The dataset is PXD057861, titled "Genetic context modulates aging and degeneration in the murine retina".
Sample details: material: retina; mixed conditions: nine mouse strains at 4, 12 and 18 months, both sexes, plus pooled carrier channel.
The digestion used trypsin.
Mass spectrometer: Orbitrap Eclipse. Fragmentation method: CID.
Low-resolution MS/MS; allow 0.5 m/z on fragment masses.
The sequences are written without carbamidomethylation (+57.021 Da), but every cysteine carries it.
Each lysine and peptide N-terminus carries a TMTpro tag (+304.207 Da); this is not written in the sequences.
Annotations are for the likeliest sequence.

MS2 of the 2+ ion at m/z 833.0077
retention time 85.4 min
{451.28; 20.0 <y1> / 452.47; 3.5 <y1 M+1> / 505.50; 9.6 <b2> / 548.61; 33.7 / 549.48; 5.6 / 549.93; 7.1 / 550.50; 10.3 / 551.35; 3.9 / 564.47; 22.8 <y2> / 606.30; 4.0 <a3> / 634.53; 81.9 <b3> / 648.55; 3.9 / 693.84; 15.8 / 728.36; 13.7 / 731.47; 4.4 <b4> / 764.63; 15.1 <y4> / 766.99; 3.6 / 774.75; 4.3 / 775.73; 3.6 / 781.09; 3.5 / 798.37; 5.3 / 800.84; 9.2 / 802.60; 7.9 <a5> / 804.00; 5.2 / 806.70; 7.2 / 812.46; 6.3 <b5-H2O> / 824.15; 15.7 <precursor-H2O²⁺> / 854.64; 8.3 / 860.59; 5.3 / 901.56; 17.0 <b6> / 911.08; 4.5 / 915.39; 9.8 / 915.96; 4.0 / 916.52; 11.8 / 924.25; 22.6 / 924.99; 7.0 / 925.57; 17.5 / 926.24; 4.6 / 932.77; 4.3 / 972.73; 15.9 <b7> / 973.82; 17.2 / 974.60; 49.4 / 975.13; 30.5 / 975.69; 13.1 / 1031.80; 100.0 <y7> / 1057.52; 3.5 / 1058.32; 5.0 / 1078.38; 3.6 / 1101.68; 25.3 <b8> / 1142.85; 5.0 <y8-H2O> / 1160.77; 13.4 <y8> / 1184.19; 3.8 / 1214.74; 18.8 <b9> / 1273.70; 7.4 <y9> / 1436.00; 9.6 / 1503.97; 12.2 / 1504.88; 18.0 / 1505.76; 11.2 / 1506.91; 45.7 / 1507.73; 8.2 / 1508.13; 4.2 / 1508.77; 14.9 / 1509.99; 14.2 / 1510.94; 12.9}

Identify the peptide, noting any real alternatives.
SLEPVAAELK
ID confidence: 99%

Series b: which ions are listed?
b2, b3, b4, b6, b7, b8 and b9.

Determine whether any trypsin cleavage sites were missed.
None present.

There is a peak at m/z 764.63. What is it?
m/z 764.63 corresponds to y4, i.e. the last 4 residues (AELK), charge 1+.

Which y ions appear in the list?
y1, y2, y4, y7, y8 and y9.